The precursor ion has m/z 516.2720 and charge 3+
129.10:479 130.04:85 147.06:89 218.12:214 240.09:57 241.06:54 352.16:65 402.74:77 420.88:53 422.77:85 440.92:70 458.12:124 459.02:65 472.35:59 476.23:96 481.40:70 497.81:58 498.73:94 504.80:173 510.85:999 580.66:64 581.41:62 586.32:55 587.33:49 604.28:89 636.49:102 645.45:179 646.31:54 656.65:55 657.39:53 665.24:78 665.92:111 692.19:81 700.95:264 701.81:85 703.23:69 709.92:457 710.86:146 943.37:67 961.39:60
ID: (cam)-ASELEKELEKGEK
Confidence: about even, 60%
Runners-up: ASE(cam)LEKELEKGEK, less likely, 15%
The doubt is over which residue is modified.
Annotated peaks for the leading candidate:
b1 or y1-H2O	129.10
y1	147.06
y6^2	352.16
b7^2	422.77
b4	458.12
b11^2	636.49
y11-H2O^2	657.39
b12-H2O^2 or b12-NH3^2	692.19
b12^2 or y12-H2O^2	700.95
y6	703.23
y12^2	709.92

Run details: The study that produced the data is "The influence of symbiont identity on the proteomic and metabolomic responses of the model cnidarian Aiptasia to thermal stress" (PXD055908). The biological material was derived from Exaiptasia diaphana. The sample: material: host tissue fraction (symbionts removed). Proteins were proteolysed with trypsin. Measured on Orbitrap Fusion Lumos (HCD). Fragment tolerance: 0.5 m/z.